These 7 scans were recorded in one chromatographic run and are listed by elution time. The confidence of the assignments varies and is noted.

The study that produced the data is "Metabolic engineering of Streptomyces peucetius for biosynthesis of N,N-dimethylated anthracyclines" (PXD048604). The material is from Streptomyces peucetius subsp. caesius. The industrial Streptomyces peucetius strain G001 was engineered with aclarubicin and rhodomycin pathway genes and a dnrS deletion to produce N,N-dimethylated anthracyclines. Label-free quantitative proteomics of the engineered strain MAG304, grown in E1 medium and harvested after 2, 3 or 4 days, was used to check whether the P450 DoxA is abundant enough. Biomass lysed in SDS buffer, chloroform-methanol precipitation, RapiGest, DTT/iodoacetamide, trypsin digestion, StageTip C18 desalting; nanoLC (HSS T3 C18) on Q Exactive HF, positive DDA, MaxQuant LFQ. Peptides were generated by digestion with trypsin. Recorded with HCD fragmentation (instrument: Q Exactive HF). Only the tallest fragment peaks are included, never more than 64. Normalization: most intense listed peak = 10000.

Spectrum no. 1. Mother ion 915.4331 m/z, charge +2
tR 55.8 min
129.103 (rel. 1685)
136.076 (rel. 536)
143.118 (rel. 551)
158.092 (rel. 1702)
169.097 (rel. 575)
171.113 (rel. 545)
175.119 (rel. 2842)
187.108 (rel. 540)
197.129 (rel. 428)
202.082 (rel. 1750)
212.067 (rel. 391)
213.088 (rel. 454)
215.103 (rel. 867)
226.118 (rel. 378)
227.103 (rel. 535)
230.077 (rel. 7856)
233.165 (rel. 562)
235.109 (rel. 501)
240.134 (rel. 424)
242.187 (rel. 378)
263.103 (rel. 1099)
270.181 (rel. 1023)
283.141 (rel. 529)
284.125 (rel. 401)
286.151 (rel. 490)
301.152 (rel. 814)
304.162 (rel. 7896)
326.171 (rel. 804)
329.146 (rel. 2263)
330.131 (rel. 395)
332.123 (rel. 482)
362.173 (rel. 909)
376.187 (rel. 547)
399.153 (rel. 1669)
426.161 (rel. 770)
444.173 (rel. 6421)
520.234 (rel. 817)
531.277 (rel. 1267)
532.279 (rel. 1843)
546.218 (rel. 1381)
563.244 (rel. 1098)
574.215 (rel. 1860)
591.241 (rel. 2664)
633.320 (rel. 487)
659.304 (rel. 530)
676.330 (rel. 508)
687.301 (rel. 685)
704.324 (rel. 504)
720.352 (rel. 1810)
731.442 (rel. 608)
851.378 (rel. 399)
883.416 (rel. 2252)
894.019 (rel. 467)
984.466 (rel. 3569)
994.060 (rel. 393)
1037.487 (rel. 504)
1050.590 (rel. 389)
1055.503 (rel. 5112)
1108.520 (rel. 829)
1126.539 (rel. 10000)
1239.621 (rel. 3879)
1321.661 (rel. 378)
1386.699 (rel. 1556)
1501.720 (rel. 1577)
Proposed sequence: (+57.02)-GDVDFIAATYSITDER
How sure: low
Close rivals: GD(+57.02)VDFIAATYSITDER (very low)
Same sequence; the site is what is uncertain.
Annotation, assuming the first:
129.103 (rel. 1685) unknown
136.076 (rel. 536) Y immonium
143.118 (rel. 551) unknown
158.092 (rel. 1702) y1-NH3
169.097 (rel. 575) unknown
171.113 (rel. 545) unknown
175.119 (rel. 2842) y1
187.108 (rel. 540) int. DV-CO
197.129 (rel. 428) unknown
202.082 (rel. 1750) a2
212.067 (rel. 391) b2-H2O
213.088 (rel. 454) unknown
215.103 (rel. 867) int. DV
226.118 (rel. 378) unknown
227.103 (rel. 535) unknown
230.077 (rel. 7856) b2
233.165 (rel. 562) unknown
235.109 (rel. 501) int. DF-CO
240.134 (rel. 424) unknown
242.187 (rel. 378) unknown
263.103 (rel. 1099) int. DF
270.181 (rel. 1023) unknown
283.141 (rel. 529) unknown
284.125 (rel. 401) unknown
286.151 (rel. 490) y2-H2O
301.152 (rel. 814) a3
304.162 (rel. 7896) y2
326.171 (rel. 804) unknown
329.146 (rel. 2263) b3
330.131 (rel. 395) int. DVD
332.123 (rel. 482) unknown
362.173 (rel. 909) int. VDF
376.187 (rel. 547) int. DFI
399.153 (rel. 1669) unknown
426.161 (rel. 770) b4-H2O
444.173 (rel. 6421) b4
520.234 (rel. 817) y4
531.277 (rel. 1267) unknown
532.279 (rel. 1843) unknown
546.218 (rel. 1381) unknown
563.244 (rel. 1098) a5
574.215 (rel. 1860) unknown
591.241 (rel. 2664) b5
633.320 (rel. 487) y5
659.304 (rel. 530) unknown
676.330 (rel. 508) a6
687.301 (rel. 685) unknown
704.324 (rel. 504) b6
720.352 (rel. 1810) y6
731.442 (rel. 608) unknown
851.378 (rel. 399) unknown
883.416 (rel. 2252) y7
894.019 (rel. 467) unknown
984.466 (rel. 3569) y8
994.060 (rel. 393) unknown
1037.487 (rel. 504) y9-H2O
1050.590 (rel. 389) unknown
1055.503 (rel. 5112) y9
1108.520 (rel. 829) y10-H2O
1126.539 (rel. 10000) y10
1239.621 (rel. 3879) y11
1321.661 (rel. 378) unknown
1386.699 (rel. 1556) y12
1501.720 (rel. 1577) y13

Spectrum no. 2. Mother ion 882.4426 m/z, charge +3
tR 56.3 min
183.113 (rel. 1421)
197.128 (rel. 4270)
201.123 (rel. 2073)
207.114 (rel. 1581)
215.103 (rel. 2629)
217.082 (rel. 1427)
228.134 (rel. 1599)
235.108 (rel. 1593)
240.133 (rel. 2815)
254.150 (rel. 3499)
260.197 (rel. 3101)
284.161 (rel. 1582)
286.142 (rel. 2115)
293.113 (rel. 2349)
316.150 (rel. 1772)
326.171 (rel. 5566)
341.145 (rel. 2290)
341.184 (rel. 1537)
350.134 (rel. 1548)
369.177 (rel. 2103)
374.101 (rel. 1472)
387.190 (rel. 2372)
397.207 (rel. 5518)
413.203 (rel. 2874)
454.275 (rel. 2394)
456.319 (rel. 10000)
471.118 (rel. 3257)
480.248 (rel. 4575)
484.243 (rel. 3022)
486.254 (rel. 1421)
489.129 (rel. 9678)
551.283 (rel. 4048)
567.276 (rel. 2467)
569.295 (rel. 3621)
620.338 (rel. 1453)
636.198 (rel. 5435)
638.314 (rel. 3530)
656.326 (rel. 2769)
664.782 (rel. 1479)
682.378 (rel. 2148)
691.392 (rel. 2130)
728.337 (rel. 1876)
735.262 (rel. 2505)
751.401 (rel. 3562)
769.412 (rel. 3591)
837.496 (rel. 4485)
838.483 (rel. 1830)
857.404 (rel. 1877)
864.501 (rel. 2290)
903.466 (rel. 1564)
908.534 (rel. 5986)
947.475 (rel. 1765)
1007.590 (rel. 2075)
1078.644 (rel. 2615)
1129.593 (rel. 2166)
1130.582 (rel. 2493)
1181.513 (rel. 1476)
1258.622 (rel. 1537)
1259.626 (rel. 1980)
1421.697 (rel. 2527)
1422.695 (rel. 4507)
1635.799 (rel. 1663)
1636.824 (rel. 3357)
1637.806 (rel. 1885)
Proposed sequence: C(+39.99)ETDFVAKGDKFQAVAGALAEHVAK
How sure: low
Annotation:
183.113 (rel. 1421) unknown
197.128 (rel. 4270) unknown
201.123 (rel. 2073) y2-NH3
207.114 (rel. 1581) unknown
215.103 (rel. 2629) unknown
217.082 (rel. 1427) unknown
228.134 (rel. 1599) unknown
235.108 (rel. 1593) unknown
240.133 (rel. 2815) unknown
254.150 (rel. 3499) unknown
260.197 (rel. 3101) unknown
284.161 (rel. 1582) unknown
286.142 (rel. 2115) unknown
293.113 (rel. 2349) unknown
316.150 (rel. 1772) unknown
326.171 (rel. 5566) unknown
341.145 (rel. 2290) unknown
341.184 (rel. 1537) unknown
350.134 (rel. 1548) unknown
369.177 (rel. 2103) unknown
374.101 (rel. 1472) b3
387.190 (rel. 2372) unknown
397.207 (rel. 5518) unknown
413.203 (rel. 2874) unknown
454.275 (rel. 2394) y4
456.319 (rel. 10000) unknown
471.118 (rel. 3257) b4-H2O
480.248 (rel. 4575) unknown
484.243 (rel. 3022) unknown
486.254 (rel. 1421) unknown
489.129 (rel. 9678) b4
551.283 (rel. 4048) unknown
567.276 (rel. 2467) unknown
569.295 (rel. 3621) unknown
620.338 (rel. 1453) unknown
636.198 (rel. 5435) b5
638.314 (rel. 3530) unknown
656.326 (rel. 2769) unknown
664.782 (rel. 1479) unknown
682.378 (rel. 2148) unknown
691.392 (rel. 2130) unknown
728.337 (rel. 1876) unknown
735.262 (rel. 2505) b6
751.401 (rel. 3562) unknown
769.412 (rel. 3591) unknown
837.496 (rel. 4485) unknown
838.483 (rel. 1830) y8
857.404 (rel. 1877) unknown
864.501 (rel. 2290) unknown
903.466 (rel. 1564) unknown
908.534 (rel. 5986) unknown
947.475 (rel. 1765) unknown
1007.590 (rel. 2075) unknown
1078.644 (rel. 2615) unknown
1129.593 (rel. 2166) unknown
1130.582 (rel. 2493) unknown
1181.513 (rel. 1476) unknown
1258.622 (rel. 1537) unknown
1259.626 (rel. 1980) unknown
1421.697 (rel. 2527) unknown
1422.695 (rel. 4507) unknown
1635.799 (rel. 1663) unknown
1636.824 (rel. 3357) unknown
1637.806 (rel. 1885) unknown

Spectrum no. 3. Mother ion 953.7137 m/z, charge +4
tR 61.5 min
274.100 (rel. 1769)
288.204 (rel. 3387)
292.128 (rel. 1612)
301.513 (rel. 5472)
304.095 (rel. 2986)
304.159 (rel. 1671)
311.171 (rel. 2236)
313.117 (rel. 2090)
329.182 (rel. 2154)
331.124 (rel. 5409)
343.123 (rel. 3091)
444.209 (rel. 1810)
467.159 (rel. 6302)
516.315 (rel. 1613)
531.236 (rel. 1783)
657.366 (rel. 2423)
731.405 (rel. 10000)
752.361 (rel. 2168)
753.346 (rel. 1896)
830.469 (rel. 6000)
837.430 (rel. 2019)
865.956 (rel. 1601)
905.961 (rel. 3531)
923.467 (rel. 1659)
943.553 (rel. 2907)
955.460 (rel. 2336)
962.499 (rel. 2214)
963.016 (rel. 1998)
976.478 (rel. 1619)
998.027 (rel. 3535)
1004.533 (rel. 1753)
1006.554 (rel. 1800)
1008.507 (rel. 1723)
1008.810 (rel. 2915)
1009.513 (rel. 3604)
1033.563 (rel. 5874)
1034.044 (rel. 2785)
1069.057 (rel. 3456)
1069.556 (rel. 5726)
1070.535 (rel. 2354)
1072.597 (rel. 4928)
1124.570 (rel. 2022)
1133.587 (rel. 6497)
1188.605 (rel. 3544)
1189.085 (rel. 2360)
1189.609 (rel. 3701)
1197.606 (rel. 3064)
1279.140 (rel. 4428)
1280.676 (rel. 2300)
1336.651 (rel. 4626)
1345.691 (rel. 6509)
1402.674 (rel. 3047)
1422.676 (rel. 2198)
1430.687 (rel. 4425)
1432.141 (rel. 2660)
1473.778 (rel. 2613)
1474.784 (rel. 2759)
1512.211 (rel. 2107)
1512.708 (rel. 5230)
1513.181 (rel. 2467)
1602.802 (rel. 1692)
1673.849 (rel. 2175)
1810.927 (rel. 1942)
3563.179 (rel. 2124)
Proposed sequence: LSQDSASVYGMDYQEAAALHAEKGTDELVSQLVER as its M+1 isotope
How sure: high
Molecular formula: C162H256N44O60S
Annotation:
274.100 (rel. 1769) int. DSA
288.204 (rel. 3387) unknown
292.128 (rel. 1612) int. YQ
301.513 (rel. 5472) unknown
304.095 (rel. 2986) int. GMD
304.159 (rel. 1671) y2
311.171 (rel. 2236) b3-H2O
313.117 (rel. 2090) unknown
329.182 (rel. 2154) b3
331.124 (rel. 5409) int. SQD
343.123 (rel. 3091) unknown
444.209 (rel. 1810) b4
467.159 (rel. 6302) int. YGMD
516.315 (rel. 1613) y4
531.236 (rel. 1783) b5
657.366 (rel. 2423) unknown
731.405 (rel. 10000) y6
752.361 (rel. 2168) unknown
753.346 (rel. 1896) unknown
830.469 (rel. 6000) y7
837.430 (rel. 2019) y15^2
865.956 (rel. 1601) unknown
905.961 (rel. 3531) y16^2
923.467 (rel. 1659) unknown
943.553 (rel. 2907) y8
955.460 (rel. 2336) unknown
962.499 (rel. 2214) y17^2
963.016 (rel. 1998) unknown
976.478 (rel. 1619) unknown
998.027 (rel. 3535) y18^2
1004.533 (rel. 1753) unknown
1006.554 (rel. 1800) unknown
1008.507 (rel. 1723) unknown
1008.810 (rel. 2915) unknown
1009.513 (rel. 3604) unknown
1033.563 (rel. 5874) y19^2
1034.044 (rel. 2785) unknown
1069.057 (rel. 3456) y20^2
1069.556 (rel. 5726) y20^2+i
1070.535 (rel. 2354) y29^3
1072.597 (rel. 4928) y9
1124.570 (rel. 2022) y21-H2O^2
1133.587 (rel. 6497) y21^2
1188.605 (rel. 3544) y22-H2O^2
1189.085 (rel. 2360) y22-NH3^2
1189.609 (rel. 3701) unknown
1197.606 (rel. 3064) y22^2
1279.140 (rel. 4428) y23^2
1280.676 (rel. 2300) unknown
1336.651 (rel. 4626) y24^2
1345.691 (rel. 6509) y12
1402.674 (rel. 3047) unknown
1422.676 (rel. 2198) unknown
1430.687 (rel. 4425) y26^2
1432.141 (rel. 2660) unknown
1473.778 (rel. 2613) y13
1474.784 (rel. 2759) y13+i
1512.211 (rel. 2107) y27^2
1512.708 (rel. 5230) y27^2+i
1513.181 (rel. 2467) unknown
1602.802 (rel. 1692) y14
1673.849 (rel. 2175) y15
1810.927 (rel. 1942) y16
3563.179 (rel. 2124) unknown

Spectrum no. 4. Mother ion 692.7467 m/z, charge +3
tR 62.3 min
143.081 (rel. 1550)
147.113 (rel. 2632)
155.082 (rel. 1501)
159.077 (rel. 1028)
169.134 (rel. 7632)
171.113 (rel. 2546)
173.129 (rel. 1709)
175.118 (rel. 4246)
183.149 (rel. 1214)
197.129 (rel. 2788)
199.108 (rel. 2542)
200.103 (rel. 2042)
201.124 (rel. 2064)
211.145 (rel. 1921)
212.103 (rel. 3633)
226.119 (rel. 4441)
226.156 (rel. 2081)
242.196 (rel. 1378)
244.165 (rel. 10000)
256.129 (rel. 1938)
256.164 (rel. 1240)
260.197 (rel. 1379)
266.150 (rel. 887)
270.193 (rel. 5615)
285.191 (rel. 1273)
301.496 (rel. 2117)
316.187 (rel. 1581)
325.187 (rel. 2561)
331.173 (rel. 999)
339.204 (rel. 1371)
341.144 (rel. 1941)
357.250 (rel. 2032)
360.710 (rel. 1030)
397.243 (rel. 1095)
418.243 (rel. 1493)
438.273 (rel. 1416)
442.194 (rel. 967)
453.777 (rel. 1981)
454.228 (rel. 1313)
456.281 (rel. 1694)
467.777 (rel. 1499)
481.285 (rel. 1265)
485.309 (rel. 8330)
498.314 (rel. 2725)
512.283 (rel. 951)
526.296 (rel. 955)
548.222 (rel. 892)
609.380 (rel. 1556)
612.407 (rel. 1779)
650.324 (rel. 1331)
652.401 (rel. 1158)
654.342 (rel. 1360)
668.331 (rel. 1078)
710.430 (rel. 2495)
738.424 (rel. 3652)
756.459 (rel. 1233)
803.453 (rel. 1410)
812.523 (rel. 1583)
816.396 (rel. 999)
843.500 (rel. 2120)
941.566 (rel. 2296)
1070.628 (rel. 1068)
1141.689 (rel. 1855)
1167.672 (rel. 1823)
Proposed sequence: RIPGGKEPVSIESLAALLPK as its M+1 isotope
How sure: high
Molecular formula: C94H163N25O27
Annotation:
143.081 (rel. 1550) unknown
147.113 (rel. 2632) y1
155.082 (rel. 1501) unknown
159.077 (rel. 1028) unknown
169.134 (rel. 7632) unknown
171.113 (rel. 2546) unknown
173.129 (rel. 1709) unknown
175.118 (rel. 4246) b3-H2O^2
183.149 (rel. 1214) unknown
197.129 (rel. 2788) unknown
199.108 (rel. 2542) unknown
200.103 (rel. 2042) unknown
201.124 (rel. 2064) unknown
211.145 (rel. 1921) unknown
212.103 (rel. 3633) int. PGG
226.119 (rel. 4441) unknown
226.156 (rel. 2081) y2-H2O
242.196 (rel. 1378) a2
244.165 (rel. 10000) y2
256.129 (rel. 1938) unknown
256.164 (rel. 1240) int. LAA
260.197 (rel. 1379) unknown
266.150 (rel. 887) unknown
270.193 (rel. 5615) b2
285.191 (rel. 1273) unknown
301.496 (rel. 2117) unknown
316.187 (rel. 1581) unknown
325.187 (rel. 2561) int. IPGG
331.173 (rel. 999) unknown
339.204 (rel. 1371) unknown
341.144 (rel. 1941) unknown
357.250 (rel. 2032) y3
360.710 (rel. 1030) b7-H2O^2
397.243 (rel. 1095) int. PVSI
418.243 (rel. 1493) b8^2
438.273 (rel. 1416) unknown
442.194 (rel. 967) unknown
453.777 (rel. 1981) unknown
454.228 (rel. 1313) unknown
456.281 (rel. 1694) unknown
467.777 (rel. 1499) b9^2
481.285 (rel. 1265) b5
485.309 (rel. 8330) unknown
498.314 (rel. 2725) unknown
512.283 (rel. 951) unknown
526.296 (rel. 955) unknown
548.222 (rel. 892) unknown
609.380 (rel. 1556) b6
612.407 (rel. 1779) y6
650.324 (rel. 1331) unknown
652.401 (rel. 1158) unknown
654.342 (rel. 1360) unknown
668.331 (rel. 1078) unknown
710.430 (rel. 2495) a7
738.424 (rel. 3652) b7
756.459 (rel. 1233) unknown
803.453 (rel. 1410) b16^2
812.523 (rel. 1583) y8
816.396 (rel. 999) unknown
843.500 (rel. 2120) unknown
941.566 (rel. 2296) y9
1070.628 (rel. 1068) unknown
1141.689 (rel. 1855) y11
1167.672 (rel. 1823) unknown

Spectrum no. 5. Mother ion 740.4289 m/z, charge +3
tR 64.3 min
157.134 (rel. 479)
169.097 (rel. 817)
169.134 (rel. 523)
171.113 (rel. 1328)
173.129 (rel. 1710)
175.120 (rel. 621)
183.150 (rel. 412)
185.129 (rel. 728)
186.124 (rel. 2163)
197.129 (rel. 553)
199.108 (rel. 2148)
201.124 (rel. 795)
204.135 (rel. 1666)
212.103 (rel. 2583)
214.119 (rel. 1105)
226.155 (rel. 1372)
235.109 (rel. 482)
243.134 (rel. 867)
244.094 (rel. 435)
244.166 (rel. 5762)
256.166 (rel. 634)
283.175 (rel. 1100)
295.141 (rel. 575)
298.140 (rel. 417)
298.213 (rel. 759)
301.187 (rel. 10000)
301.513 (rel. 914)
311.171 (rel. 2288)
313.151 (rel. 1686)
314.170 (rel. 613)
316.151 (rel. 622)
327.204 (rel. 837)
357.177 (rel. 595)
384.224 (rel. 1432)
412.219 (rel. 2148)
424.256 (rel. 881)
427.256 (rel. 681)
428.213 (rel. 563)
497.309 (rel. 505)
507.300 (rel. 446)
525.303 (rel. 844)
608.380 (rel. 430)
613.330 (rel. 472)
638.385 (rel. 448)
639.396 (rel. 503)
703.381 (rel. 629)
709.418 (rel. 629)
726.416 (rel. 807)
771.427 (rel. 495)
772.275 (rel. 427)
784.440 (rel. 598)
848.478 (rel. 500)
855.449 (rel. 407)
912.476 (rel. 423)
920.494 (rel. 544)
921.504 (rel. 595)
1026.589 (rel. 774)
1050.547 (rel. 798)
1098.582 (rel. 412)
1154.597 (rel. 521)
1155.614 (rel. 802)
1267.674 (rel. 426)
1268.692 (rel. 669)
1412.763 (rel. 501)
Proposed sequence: TPNVLIALELEGKNELAIPK(+57.02)
How sure: very low
Annotation:
157.134 (rel. 479) unknown
169.097 (rel. 817) unknown
169.134 (rel. 523) unknown
171.113 (rel. 1328) a2
173.129 (rel. 1710) unknown
175.120 (rel. 621) unknown
183.150 (rel. 412) unknown
185.129 (rel. 728) unknown
186.124 (rel. 2163) y1-H2O
197.129 (rel. 553) unknown
199.108 (rel. 2148) b2
201.124 (rel. 795) unknown
204.135 (rel. 1666) y1
212.103 (rel. 2583) unknown
214.119 (rel. 1105) unknown
226.155 (rel. 1372) unknown
235.109 (rel. 482) unknown
243.134 (rel. 867) unknown
244.094 (rel. 435) unknown
244.166 (rel. 5762) unknown
256.166 (rel. 634) unknown
283.175 (rel. 1100) y2-H2O
295.141 (rel. 575) b3-H2O
298.140 (rel. 417) unknown
298.213 (rel. 759) int. LIA
301.187 (rel. 10000) y2
301.513 (rel. 914) unknown
311.171 (rel. 2288) int. PNV
313.151 (rel. 1686) b3
314.170 (rel. 613) int. ALE
316.151 (rel. 622) unknown
327.204 (rel. 837) int. NVL
357.177 (rel. 595) int. NEL
384.224 (rel. 1432) a4
412.219 (rel. 2148) b4
424.256 (rel. 881) int. PNVL
427.256 (rel. 681) int. IALE
428.213 (rel. 563) int. NELA
497.309 (rel. 505) a5
507.300 (rel. 446) b5-H2O
525.303 (rel. 844) b5
608.380 (rel. 430) int. PNVLIA
613.330 (rel. 472) unknown
638.385 (rel. 448) b6
639.396 (rel. 503) unknown
703.381 (rel. 629) unknown
709.418 (rel. 629) b7
726.416 (rel. 807) unknown
771.427 (rel. 495) unknown
772.275 (rel. 427) unknown
784.440 (rel. 598) unknown
848.478 (rel. 500) unknown
855.449 (rel. 407) unknown
912.476 (rel. 423) unknown
920.494 (rel. 544) unknown
921.504 (rel. 595) unknown
1026.589 (rel. 774) y9
1050.547 (rel. 798) unknown
1098.582 (rel. 412) unknown
1154.597 (rel. 521) unknown
1155.614 (rel. 802) unknown
1267.674 (rel. 426) unknown
1268.692 (rel. 669) unknown
1412.763 (rel. 501) unknown

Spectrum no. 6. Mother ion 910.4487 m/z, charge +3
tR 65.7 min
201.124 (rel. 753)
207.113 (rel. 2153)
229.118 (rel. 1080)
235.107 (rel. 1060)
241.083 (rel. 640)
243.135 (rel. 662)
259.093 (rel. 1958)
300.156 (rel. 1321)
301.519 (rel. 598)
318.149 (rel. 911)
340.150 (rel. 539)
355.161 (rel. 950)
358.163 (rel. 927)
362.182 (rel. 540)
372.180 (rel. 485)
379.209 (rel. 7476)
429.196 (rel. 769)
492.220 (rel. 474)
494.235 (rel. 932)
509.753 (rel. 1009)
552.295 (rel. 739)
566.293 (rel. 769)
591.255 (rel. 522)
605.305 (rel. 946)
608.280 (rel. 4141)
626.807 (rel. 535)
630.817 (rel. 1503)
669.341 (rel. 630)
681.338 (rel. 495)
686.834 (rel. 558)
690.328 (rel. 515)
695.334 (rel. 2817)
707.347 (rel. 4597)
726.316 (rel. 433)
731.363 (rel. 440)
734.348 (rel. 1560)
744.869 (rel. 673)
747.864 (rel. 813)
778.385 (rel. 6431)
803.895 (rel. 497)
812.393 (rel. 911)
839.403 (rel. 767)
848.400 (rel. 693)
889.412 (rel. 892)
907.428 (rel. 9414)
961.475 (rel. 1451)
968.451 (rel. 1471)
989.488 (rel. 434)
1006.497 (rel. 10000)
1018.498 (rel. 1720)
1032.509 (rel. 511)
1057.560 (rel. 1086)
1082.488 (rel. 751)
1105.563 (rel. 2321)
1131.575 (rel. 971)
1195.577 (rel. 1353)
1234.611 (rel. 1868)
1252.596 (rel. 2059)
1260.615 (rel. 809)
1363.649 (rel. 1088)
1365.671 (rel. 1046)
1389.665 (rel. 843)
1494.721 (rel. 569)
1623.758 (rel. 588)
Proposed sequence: YAPEQHLEGGLGLEEVVEAVNDGFR as its M+1 isotope
How sure: high
Molecular formula: C120H182N32O41
Annotation:
201.124 (rel. 753) int. EV-CO
207.113 (rel. 2153) a2
229.118 (rel. 1080) int. EV
235.107 (rel. 1060) b2
241.083 (rel. 640) int. EE-H2O
243.135 (rel. 662) int. LE
259.093 (rel. 1958) int. EE
300.156 (rel. 1321) int. LEG
301.519 (rel. 598) unknown
318.149 (rel. 911) unknown
340.150 (rel. 539) int. EEV-H2O
355.161 (rel. 950) int. PEQ
358.163 (rel. 927) int. EEV
362.182 (rel. 540) y3-NH3
372.180 (rel. 485) unknown
379.209 (rel. 7476) y3
429.196 (rel. 769) int. GLEE
492.220 (rel. 474) int. PEQH
494.235 (rel. 932) y4
509.753 (rel. 1009) unknown
552.295 (rel. 739) unknown
566.293 (rel. 769) unknown
591.255 (rel. 522) y5-NH3
605.305 (rel. 946) int. PEQHL
608.280 (rel. 4141) y5
626.807 (rel. 535) b12^2
630.817 (rel. 1503) unknown
669.341 (rel. 630) unknown
681.338 (rel. 495) unknown
686.834 (rel. 558) unknown
690.328 (rel. 515) y6-NH3
695.334 (rel. 2817) unknown
707.347 (rel. 4597) y6
726.316 (rel. 433) b6
731.363 (rel. 440) unknown
734.348 (rel. 1560) int. PEQHLE
744.869 (rel. 673) unknown
747.864 (rel. 813) b14^2
778.385 (rel. 6431) y7
803.895 (rel. 497) unknown
812.393 (rel. 911) b15^2
839.403 (rel. 767) b7
848.400 (rel. 693) unknown
889.412 (rel. 892) y8-H2O
907.428 (rel. 9414) y8
961.475 (rel. 1451) unknown
968.451 (rel. 1471) b8
989.488 (rel. 434) unknown
1006.497 (rel. 10000) y9
1018.498 (rel. 1720) unknown
1032.509 (rel. 511) unknown
1057.560 (rel. 1086) unknown
1082.488 (rel. 751) b10
1105.563 (rel. 2321) y10
1131.575 (rel. 971) unknown
1195.577 (rel. 1353) b11
1234.611 (rel. 1868) y11
1252.596 (rel. 2059) b12
1260.615 (rel. 809) unknown
1363.649 (rel. 1088) y12
1365.671 (rel. 1046) b13
1389.665 (rel. 843) unknown
1494.721 (rel. 569) b14
1623.758 (rel. 588) b15

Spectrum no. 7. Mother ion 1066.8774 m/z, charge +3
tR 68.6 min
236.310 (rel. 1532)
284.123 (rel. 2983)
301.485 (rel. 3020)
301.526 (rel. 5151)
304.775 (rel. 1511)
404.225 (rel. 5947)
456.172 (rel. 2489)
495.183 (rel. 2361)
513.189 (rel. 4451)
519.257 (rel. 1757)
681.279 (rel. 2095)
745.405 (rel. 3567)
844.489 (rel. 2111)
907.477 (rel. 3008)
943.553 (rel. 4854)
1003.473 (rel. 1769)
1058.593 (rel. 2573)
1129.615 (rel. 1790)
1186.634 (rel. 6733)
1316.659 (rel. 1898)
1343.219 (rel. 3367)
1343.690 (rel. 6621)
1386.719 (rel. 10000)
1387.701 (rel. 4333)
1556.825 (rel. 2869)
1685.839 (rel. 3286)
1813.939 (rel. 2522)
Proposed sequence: GPEGGDPASIAFDAVKEGIAEGADVVLIDTAGR as its M+1 isotope
How sure: fairly high
Molecular formula: C138H221N37O50
Annotation:
236.310 (rel. 1532) unknown
284.123 (rel. 2983) b3
301.485 (rel. 3020) unknown
301.526 (rel. 5151) unknown
304.775 (rel. 1511) unknown
404.225 (rel. 5947) y4
456.172 (rel. 2489) int. PEGGD
495.183 (rel. 2361) b6-H2O
513.189 (rel. 4451) b6
519.257 (rel. 1757) y5
681.279 (rel. 2095) b8
745.405 (rel. 3567) unknown
844.489 (rel. 2111) y8
907.477 (rel. 3008) y18^2
943.553 (rel. 4854) y9
1003.473 (rel. 1769) unknown
1058.593 (rel. 2573) y10
1129.615 (rel. 1790) y11
1186.634 (rel. 6733) y12
1316.659 (rel. 1898) unknown
1343.219 (rel. 3367) y27^2
1343.690 (rel. 6621) unknown
1386.719 (rel. 10000) y14
1387.701 (rel. 4333) unknown
1556.825 (rel. 2869) y16
1685.839 (rel. 3286) y17
1813.939 (rel. 2522) y18